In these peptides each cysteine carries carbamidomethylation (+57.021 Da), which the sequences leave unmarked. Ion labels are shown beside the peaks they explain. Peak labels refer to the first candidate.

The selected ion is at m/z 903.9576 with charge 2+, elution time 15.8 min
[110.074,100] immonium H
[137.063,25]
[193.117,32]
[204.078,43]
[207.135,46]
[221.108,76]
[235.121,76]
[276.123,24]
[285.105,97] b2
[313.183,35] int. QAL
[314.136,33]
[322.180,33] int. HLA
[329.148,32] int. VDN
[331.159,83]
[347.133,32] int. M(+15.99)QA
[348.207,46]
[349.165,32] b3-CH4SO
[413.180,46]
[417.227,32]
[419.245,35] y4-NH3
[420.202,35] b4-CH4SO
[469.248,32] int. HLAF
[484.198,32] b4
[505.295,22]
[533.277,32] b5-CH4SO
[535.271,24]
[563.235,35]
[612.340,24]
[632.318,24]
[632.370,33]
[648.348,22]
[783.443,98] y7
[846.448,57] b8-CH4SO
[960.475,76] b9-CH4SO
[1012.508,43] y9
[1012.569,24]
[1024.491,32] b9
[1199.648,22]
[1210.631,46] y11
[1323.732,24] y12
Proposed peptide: HM(+15.99)QALVVDNPHLAFAK
Probability: 0.90
Alternative assignments: -
Mods: oxidation on M2; Chemical formula: C81H127N23O22S; Monoisotopic mass: 1805.9247 Da; Mass error: -13.3 ppm; Matched intensity: 53%; Bond coverage: 5 of 15; Source protein: UDP-3-O-acylglucosamine N-acyltransferase (lpxD, A0A7G1HLR7); Location: 69-84

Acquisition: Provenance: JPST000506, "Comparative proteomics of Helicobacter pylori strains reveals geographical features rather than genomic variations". The sample: organism: Helicobacter pylori. The enzyme used for digestion was trypsin.